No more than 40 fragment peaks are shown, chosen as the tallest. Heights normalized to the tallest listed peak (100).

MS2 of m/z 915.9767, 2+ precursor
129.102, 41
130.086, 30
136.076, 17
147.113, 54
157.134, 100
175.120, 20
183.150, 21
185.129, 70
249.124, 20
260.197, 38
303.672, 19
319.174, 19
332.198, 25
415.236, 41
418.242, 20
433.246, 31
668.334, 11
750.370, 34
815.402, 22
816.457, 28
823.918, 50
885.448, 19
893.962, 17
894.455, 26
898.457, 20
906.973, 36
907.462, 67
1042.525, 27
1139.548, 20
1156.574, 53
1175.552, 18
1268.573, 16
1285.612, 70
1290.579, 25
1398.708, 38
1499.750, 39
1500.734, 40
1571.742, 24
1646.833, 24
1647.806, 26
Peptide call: unassigned

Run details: The biological material was derived from Burkholderia sp. H5.7(2011). Enzymatic digestion was performed using trypsin. Mass spectrometer: Q Exactive.